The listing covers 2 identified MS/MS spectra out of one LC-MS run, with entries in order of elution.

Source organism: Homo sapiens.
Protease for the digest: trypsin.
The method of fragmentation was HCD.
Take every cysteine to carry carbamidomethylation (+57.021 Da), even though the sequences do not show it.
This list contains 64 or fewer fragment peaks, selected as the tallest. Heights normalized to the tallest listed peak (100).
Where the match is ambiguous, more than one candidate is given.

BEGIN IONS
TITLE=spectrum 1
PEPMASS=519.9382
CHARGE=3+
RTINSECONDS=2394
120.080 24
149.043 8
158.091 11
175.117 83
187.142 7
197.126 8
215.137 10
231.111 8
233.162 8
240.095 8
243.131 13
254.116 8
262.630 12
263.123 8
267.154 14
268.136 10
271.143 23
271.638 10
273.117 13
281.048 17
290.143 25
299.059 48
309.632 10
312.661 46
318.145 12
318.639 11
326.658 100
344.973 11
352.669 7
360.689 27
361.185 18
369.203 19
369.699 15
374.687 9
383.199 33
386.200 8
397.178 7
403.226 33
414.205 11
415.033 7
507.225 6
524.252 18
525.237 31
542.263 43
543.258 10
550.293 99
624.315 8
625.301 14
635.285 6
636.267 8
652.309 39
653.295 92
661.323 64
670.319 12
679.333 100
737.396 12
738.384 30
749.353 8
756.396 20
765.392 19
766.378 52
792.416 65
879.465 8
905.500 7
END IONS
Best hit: (-17.03)-QREQQLLEFLDR [near certain, 99%]
Chemical formula: C68H108N20O22
Protein: Tetratricopeptide repeat protein 5 (TTC5, Q8N0Z6)
Order not shown by the fragments: Q1-R2
Explained peaks:
- imm(F), 120.08
- y(1)-NH3, 158.09
- y(1), 175.12
- internal-LE-CO, 215.14
- internal-LE, 243.13
- b(4)-H2O(2+), 254.12
- b(4)(2+), 263.12
- b(2), 268.14
- y(2)-NH3, 273.12
- y(2), 290.14
- b(5)-H2O(2+), 318.15
- b(5)-NH3(2+), 318.64
- b(6)-H2O(2+), 374.69
- y(3)-NH3, 386.20
- b(3), 397.18
- y(3), 403.23
- internal-REQ, 414.21
- b(4)-H2O, 507.23
- b(4), 525.24
- internal-REQQ, 542.26
- y(4), 550.29
- a(5), 625.30
- b(5)-H2O, 635.29
- b(5)-NH3, 636.27
- b(5), 653.30
- y(5)-H2O, 661.32
- y(5), 679.33
- a(6), 738.38
- b(6)-NH3, 749.35
- b(6), 766.38
- y(6), 792.42
- b(7), 879.47
- y(7), 905.50

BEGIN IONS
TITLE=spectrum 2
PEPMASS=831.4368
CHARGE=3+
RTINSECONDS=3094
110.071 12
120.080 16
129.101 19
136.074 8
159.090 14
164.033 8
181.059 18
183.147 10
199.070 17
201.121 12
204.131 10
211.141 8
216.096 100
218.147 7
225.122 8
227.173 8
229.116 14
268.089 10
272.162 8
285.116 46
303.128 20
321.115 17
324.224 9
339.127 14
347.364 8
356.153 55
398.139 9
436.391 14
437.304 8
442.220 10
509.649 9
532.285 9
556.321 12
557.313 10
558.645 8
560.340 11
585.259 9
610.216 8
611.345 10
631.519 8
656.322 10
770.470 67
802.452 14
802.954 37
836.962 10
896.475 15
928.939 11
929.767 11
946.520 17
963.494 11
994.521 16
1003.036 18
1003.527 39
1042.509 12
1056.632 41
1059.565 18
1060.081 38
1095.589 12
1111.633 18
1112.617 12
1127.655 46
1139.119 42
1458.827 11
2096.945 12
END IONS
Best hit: SQSAIN(+0.98)TWFTDLAGTKPLTQLAK [very likely, 90%]
Chemical formula: C112H178N28O36
Protein: Mediator of RNA polymerase II transcription subunit 12 (MED12, Q93074)
Order not shown by the fragments: S1-Q2, N6-W8, F9-L12, G14-K16, P17-L18, T19-L21, A22-K23
Explained peaks:
- imm(F), 120.08
- y(1)-H2O, 129.10
- imm(W), 159.09
- internal-PL-CO, 183.15
- b(2)-NH3, 199.07
- y(2)-NH3, 201.12
- internal-PL, 211.14
- b(2), 216.10
- y(2), 218.15
- internal-IN(+0.98), 229.12
- y(5)-NH3(2+), 272.16
- b(3)-H2O, 285.12
- b(3), 303.13
- b(4)-H2O, 356.15
- y(5), 560.34
- b(6)-NH3, 585.26
- y(7), 770.47
- y(15)(2+), 802.45
- y(18)-H2O(2+), 994.52
- y(18)(2+), 1003.53
- y(10), 1056.63
- y(19)(2+), 1060.08
- y(20)(2+), 1095.59
- y(11), 1127.66
- y(21)(2+), 1139.12